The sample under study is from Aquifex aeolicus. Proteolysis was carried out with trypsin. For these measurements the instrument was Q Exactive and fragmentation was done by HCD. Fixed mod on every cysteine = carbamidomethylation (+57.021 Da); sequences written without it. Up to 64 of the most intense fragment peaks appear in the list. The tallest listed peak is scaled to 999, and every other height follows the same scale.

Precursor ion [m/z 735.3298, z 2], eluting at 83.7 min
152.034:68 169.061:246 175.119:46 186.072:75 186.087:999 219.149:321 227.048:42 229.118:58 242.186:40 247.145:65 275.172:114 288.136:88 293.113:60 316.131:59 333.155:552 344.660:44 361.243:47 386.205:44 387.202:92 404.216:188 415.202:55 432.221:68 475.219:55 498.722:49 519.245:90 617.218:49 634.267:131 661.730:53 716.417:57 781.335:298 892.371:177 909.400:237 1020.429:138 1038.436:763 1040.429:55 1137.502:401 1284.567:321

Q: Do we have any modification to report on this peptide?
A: None.

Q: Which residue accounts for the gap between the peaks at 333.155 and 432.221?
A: With a residue mass of 99.068, valine (V) matches the gap of 99.066.

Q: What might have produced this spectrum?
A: GQFVEQFDDEGAK (near certain)

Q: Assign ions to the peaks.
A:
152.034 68 none
169.061 246 b2-NH3
175.119 46 none
186.072 75 none
186.087 999 b2
219.149 321 internal FV-CO
227.048 42 none
229.118 58 internal VE
242.186 40 none
247.145 65 internal FV
275.172 114 y3
288.136 88 none
293.113 60 none
316.131 59 b3-NH3
333.155 552 b3
344.660 44 none
361.243 47 none
386.205 44 y4-H2O
387.202 92 none
404.216 188 y4
415.202 55 b4-NH3
432.221 68 b4
475.219 55 none
498.722 49 none
519.245 90 y5
617.218 49 none
634.267 131 y6
661.730 53 none
716.417 57 none
781.335 298 y7
892.371 177 y8-NH3
909.400 237 y8
1020.429 138 y9-H2O
1038.436 763 y9
1040.429 55 none
1137.502 401 y10
1284.567 321 y11

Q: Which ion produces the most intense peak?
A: It is b2 at m/z 186.087: the first 2 residues (GQ), charge 1+.